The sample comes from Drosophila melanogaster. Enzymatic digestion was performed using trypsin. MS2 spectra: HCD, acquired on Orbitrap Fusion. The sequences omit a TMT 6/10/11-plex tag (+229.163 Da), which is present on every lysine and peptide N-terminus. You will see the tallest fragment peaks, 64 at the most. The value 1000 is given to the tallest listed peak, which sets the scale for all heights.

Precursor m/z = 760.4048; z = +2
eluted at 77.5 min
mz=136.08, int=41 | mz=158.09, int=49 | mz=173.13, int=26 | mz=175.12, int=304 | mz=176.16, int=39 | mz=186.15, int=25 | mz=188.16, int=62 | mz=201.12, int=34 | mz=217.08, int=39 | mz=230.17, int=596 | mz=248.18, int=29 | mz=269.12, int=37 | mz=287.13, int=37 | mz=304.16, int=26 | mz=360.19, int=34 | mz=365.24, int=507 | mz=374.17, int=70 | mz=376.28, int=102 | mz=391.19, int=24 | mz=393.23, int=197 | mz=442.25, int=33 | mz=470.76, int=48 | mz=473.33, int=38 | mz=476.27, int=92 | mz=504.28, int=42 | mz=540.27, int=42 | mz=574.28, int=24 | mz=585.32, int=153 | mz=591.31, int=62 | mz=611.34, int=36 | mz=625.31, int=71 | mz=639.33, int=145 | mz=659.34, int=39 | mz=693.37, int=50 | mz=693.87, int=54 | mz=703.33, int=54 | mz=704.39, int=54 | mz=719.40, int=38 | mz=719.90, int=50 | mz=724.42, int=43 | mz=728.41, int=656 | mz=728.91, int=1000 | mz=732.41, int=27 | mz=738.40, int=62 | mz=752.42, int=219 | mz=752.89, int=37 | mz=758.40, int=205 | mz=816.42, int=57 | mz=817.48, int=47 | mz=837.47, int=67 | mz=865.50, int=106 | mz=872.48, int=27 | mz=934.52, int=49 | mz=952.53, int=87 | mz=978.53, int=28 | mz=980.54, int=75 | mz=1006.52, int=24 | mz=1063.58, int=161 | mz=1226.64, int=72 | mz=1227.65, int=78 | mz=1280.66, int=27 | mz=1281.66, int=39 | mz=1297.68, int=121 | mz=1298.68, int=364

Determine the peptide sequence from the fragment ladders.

Taking the precursor at m/z 760.4048 with its charge of 2+, we get a neutral mass of 1518.795 Da.

In the y series, reading runs from the C-terminus and begins at water plus a proton (19.018):
y1 175.12: +156.10 = R
y2 304.16: +129.04 = E
y3 391.19: +87.03 = S
y4 504.28: +113.09 = L/I
y5 591.31: +87.03 = S
y6 704.39: +113.08 = L/I
y7 817.48: +113.09 = L/I
y8 980.54: +163.06 = Y
Step from the final y ion to the whole peptide (MH+): 539.26 = a gap that could be M(+15.99) + Y, after taking off the terminal +229.16

b series | from N-terminus | start H+ (1.007):
b1 393.23: +392.22 = Y with the terminal +229.16
b2 540.27: +147.04 = M(+15.99)
b3 703.33: +163.06 = Y
b4 816.42: +113.09 = L/I

The matching sequence is YM[+15.9949]YLISLSER, which has a calculated mass of 1518.796 Da. Note that the steps do not separate L from I.

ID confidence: 99%
Matched peaks: imm(Y) = 136.08, y1-NH3 = 158.09, y1 = 175.12, cleaved tag = 230.17, y2-NH3 = 287.13, y2 = 304.16, a1 = 365.24, y3-NH3 = 374.17, y3 = 391.19, b1 = 393.23, b2-CH4SO = 476.27, y4 = 504.28, b2 = 540.27, y5-NH3 = 574.28, y5 = 591.31, b3-CH4SO = 639.33, b3 = 703.33, y6 = 704.39, parent-CH4SO^2 = 728.41, parent-CH4SO^2+i = 728.91, b4-CH4SO = 752.42, b4 = 816.42, y7 = 817.48, b5-CH4SO = 865.50, b6-CH4SO = 952.53, y8 = 980.54, y9-CH4SO = 1063.58